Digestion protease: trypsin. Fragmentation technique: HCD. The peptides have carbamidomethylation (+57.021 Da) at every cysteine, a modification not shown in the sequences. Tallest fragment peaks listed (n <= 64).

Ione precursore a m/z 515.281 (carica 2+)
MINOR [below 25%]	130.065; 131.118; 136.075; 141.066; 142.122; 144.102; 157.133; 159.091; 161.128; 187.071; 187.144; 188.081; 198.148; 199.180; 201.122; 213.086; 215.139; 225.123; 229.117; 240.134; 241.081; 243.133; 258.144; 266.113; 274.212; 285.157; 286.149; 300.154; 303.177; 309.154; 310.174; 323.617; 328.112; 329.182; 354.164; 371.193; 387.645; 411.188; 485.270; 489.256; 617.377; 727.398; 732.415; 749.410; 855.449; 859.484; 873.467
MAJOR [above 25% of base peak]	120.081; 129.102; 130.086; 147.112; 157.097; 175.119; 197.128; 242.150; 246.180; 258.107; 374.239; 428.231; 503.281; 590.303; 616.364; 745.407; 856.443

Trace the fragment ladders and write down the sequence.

A precursor at m/z 515.281 with charge 2+ means a neutral mass of 1028.547 Da.

The y series is read from the C-terminus and starts from water plus a proton (19.018):
y1 147.112: +128.094 = K
y2 246.180: +99.068 = V
y(n) 374.239: +128.059 = a gap (could be Q, or A + G, in either order)
y(n) 503.281: +129.042 = E
y(n) 616.364: +113.083 = L/I
y(n) 745.407: +129.043 = E
y(n) 873.467: +128.060 = Q
Whole peptide (MH+) minus the last y ion: 156.09 = a gap (could be R, or G + V, in either order)

The b-ion series, read from the N-terminus, with a start of 1.007 (one proton):
b(n) 157.097: +156.090 = a gap (could be R, or G + V, in either order)
b(n) 285.157: +128.060 = Q

Combined: [156.090]QELE[128.059]VK. These steps give only the mass of each gap. Read L as L or I.

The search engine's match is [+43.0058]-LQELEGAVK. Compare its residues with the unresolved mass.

156.090 = [+43.0058]-L (calculated 156.090)
128.059 = GA (calculated 128.059)
Peptide mass: 1028.550 Da (calculated).

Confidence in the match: 99%
Interpreted peaks:
| m/z | ion |
|---|---|
| 147.112 | y1 |
| 246.180 | y2 |
| 374.239 | y4 |
| 503.281 | y5 |
| 616.364 | y6 |
| 745.407 | y7 |
| 873.467 | y8 |
| 157.097 | b1 |
| 285.157 | b2 |
| 130.086 | y1-NH3 |
| 485.270 | y5-H2O |
| 727.398 | y7-H2O |
| 855.449 | y8-H2O |
| 856.443 | y8-NH3 |
| 428.231 | y8-H2O++ |
| 129.102 | a1 |
| 187.071 | int(EG) |
| 215.139 | int(EL-CO) |
| 225.123 | int(EL-H2O) |
| 243.133 | int(EL) |
| 258.107 | int(QE) |
| 300.154 | int(LEG) |
| 371.193 | int(QEL) |